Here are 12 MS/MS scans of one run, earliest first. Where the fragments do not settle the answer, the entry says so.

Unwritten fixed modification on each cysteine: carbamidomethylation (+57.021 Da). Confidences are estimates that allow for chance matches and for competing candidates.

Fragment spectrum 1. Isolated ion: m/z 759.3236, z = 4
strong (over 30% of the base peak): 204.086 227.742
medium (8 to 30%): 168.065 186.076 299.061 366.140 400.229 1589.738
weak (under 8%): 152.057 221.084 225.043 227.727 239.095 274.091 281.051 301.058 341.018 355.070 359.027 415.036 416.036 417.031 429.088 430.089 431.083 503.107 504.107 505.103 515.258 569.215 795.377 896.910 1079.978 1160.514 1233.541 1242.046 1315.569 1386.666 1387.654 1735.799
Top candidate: no peptide assigned

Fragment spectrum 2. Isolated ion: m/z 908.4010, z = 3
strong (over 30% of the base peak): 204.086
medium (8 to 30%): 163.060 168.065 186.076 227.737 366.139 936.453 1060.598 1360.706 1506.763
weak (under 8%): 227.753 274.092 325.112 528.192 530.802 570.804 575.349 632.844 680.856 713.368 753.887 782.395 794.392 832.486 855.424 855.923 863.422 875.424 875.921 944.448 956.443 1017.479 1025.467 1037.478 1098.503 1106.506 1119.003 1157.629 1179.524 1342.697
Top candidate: NPN[Glycan:HexNAc3Hex5Fuc1]GTVTVISR, good
Labelled peaks:
mz,ion
168.065,HexNAc-2H2O oxonium
186.076,HexNAc-H2O oxonium
204.086,HexNAc oxonium
366.139,HexHexNAc oxonium
528.192,Hex2HexNAc oxonium
575.349,y5
680.856,Y1++
753.887,Y1+Fuc++
782.395,Y2++
832.486,y8
855.424,Y2+Fuc++
855.923,Y2+Fuc++ M+1
863.422,Y3++
944.448,Y4++
1025.467,Y5++
1157.629,Y0
1360.706,Y1
1506.763,Y1+Fuc

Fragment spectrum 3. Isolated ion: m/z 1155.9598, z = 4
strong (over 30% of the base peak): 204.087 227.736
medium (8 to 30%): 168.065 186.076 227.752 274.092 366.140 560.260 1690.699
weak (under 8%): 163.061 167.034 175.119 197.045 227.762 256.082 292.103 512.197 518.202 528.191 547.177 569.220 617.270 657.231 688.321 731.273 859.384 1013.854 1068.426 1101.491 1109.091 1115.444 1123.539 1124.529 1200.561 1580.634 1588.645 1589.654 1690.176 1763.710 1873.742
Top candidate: CTQQVCAGYCANNSTCTVNQGNQPQCR, glycosylated (about 1445 Da of glycan, composition uncertain), good
Labelled peaks:
mz,ion
168.065,HexNAc-2H2O oxonium
175.119,y1
186.076,HexNAc-H2O oxonium
204.087,HexNAc oxonium
366.140,HexHexNAc oxonium
512.197,HexHexNAcFuc oxonium
518.202,b4
528.191,Hex2HexNAc oxonium
560.260,y4
617.270,b5
688.321,y5
859.384,y7
1068.426,b9
1101.491,y9
1200.561,y10
1588.645,Y0++
1690.176,Y1++

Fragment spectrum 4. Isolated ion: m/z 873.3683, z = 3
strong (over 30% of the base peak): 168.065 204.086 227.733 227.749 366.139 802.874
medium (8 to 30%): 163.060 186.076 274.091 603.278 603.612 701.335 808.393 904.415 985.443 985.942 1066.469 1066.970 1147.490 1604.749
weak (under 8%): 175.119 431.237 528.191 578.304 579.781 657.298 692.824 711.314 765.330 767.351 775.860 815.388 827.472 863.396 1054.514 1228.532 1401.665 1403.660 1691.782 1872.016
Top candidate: WGHN[Glycan:HexNAc2Hex5]VTEFQQR, good
Labelled peaks:
mz,ion
168.065,HexNAc-2H2O oxonium
175.119,y1
186.076,HexNAc-H2O oxonium
204.086,HexNAc oxonium
366.139,HexHexNAc oxonium
431.237,y3
528.191,Hex2HexNAc oxonium
578.304,y4
579.781,y9++
603.278,Y2+++
603.612,Y2+++ M+1
657.298,Y3+++
701.335,Y0++
711.314,Y4+++
765.330,Y5+++
802.874,Y1++
808.393,y6
904.415,Y2++
985.443,Y3++
1066.469,Y4++
1066.970,Y4++ M+1
1147.490,Y5++
1401.665,Y0
1604.749,Y1

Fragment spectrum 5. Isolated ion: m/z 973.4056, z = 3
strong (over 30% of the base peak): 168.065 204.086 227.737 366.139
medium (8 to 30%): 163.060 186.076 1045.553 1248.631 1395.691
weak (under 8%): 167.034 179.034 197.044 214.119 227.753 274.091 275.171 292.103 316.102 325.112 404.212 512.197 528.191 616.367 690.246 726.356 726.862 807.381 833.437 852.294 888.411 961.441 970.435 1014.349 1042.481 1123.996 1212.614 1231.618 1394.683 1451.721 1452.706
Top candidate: NVTDLVEGAK with an N-glycan of about 1873 Da, composition not settled, good
Labelled peaks:
mz,ion
168.065,HexNAc-2H2O oxonium
186.076,HexNAc-H2O oxonium
204.086,HexNAc oxonium
214.119,b2
274.091,NeuAc-H2O oxonium
275.171,y3
292.103,NeuAc oxonium
366.139,HexHexNAc oxonium
404.212,y4
528.191,Hex2HexNAc oxonium
616.367,y6
726.356,Y2++
726.862,Y2++ M+1
807.381,Y3++
888.411,Y4++
1045.553,Y0
1248.631,Y1
1451.721,Y2

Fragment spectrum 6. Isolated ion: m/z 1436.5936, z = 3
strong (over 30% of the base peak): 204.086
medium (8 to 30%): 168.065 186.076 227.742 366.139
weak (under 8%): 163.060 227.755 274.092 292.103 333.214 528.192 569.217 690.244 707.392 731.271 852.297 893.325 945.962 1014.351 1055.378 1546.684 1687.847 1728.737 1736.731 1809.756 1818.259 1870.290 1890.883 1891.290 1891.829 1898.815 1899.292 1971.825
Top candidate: none found

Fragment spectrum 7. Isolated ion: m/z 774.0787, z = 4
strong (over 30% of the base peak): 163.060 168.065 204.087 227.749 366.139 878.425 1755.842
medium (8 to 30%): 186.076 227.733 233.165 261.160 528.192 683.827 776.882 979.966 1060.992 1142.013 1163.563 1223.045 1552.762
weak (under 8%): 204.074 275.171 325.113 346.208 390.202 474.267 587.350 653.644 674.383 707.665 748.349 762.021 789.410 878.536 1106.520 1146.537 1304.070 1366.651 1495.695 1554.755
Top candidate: FLEPYN[Glycan:HexNAc2Hex7]DSIQAQK, good
Labelled peaks:
mz,ion
168.065,HexNAc-2H2O oxonium
186.076,HexNAc-H2O oxonium
204.087,HexNAc oxonium
233.165,a2
261.160,b2
275.171,y2
346.208,y3
366.139,HexHexNAc oxonium
390.202,b3
474.267,y4
528.192,Hex2HexNAc oxonium
587.350,y5
653.644,Y2+++
674.383,y6
707.665,Y3+++
776.882,Y0++
789.410,y7
878.425,Y1++
979.966,Y2++
1060.992,Y3++
1142.013,Y4++
1146.537,y10-NH3
1163.563,y10
1223.045,Y5++
1552.762,Y0
1755.842,Y1

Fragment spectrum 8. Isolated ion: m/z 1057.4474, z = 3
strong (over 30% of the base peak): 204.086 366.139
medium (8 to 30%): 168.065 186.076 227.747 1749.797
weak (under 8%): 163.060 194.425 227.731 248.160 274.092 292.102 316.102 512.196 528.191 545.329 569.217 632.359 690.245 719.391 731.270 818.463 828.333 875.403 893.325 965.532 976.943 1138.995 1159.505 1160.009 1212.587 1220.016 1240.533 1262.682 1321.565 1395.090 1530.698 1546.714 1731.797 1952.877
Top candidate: GNYSCFVSSPSITK carrying about 1623 Da of N-glycan of unsettled composition, taking the precursor as the M+1 isotope peak, good
Labelled peaks:
mz,ion
168.065,HexNAc-2H2O oxonium
186.076,HexNAc-H2O oxonium
204.086,HexNAc oxonium
248.160,y2
366.139,HexHexNAc oxonium
528.191,Hex2HexNAc oxonium
545.329,y5
632.359,y6
719.391,y7
818.463,y8
828.333,b7
875.403,Y1++
965.532,y9
976.943,Y2++
1138.995,Y4++
1212.587,y11
1220.016,Y5++
1546.714,Y0
1749.797,Y1
1952.877,Y2

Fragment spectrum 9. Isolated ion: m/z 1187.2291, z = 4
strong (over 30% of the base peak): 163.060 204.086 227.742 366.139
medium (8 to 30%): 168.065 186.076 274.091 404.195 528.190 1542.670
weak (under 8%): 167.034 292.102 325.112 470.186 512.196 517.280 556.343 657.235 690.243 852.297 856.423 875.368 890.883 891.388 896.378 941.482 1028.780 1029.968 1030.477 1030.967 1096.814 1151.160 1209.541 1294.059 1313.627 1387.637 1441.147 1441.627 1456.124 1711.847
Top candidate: unidentified

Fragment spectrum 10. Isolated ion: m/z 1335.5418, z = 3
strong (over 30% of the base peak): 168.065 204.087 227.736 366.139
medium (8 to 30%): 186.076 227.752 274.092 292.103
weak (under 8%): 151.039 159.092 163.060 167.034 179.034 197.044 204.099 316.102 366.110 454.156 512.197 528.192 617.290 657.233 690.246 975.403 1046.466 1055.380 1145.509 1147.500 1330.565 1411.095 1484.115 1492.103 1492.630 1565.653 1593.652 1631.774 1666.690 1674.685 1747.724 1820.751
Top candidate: unknown

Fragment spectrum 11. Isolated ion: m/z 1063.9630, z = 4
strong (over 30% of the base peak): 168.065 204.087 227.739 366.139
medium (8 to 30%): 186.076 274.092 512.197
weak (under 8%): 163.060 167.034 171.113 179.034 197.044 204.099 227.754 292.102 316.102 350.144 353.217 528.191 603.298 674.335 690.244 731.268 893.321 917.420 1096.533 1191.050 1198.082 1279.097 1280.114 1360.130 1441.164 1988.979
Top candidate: AVISLLN[Glycan:HexNAc5Hex5Fuc1NeuAc1]ETMNEAPEETK via the M+1 peak, good
Labelled peaks:
mz,ion
168.065,HexNAc-2H2O oxonium
171.113,b2
186.076,HexNAc-H2O oxonium
204.087,HexNAc oxonium
274.092,NeuAc-H2O oxonium
292.102,NeuAc oxonium
353.217,b4-H2O
366.139,HexHexNAc oxonium
512.197,HexHexNAcFuc oxonium
528.191,Hex2HexNAc oxonium
603.298,y5
674.335,y6
917.420,y8
1096.533,Y1++
1198.082,Y2++
1279.097,Y3++
1360.130,Y4++
1441.164,Y5++
1988.979,Y0

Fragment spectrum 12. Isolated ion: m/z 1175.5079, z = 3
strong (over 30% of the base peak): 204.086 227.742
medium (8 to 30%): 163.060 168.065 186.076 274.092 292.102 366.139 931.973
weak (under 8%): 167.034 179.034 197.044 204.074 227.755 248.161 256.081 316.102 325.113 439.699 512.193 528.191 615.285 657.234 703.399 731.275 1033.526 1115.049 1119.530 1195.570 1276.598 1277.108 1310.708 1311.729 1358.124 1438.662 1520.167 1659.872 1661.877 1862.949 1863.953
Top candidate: LNCNLTQIGGLLDTK carrying about 1865 Da of N-glycan of unsettled composition, good
Labelled peaks:
mz,ion
168.065,HexNAc-2H2O oxonium
186.076,HexNAc-H2O oxonium
204.086,HexNAc oxonium
248.161,y2
366.139,HexHexNAc oxonium
528.191,Hex2HexNAc oxonium
615.285,b5
703.399,y7
931.973,Y1++
1033.526,Y2++
1195.570,Y4++
1276.598,Y5++
1277.108,Y5++ M+1
1659.872,Y0
1862.949,Y1
1863.953,Y1 M+1

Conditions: Proteins were cut into peptides with trypsin. Fragmentation by HCD.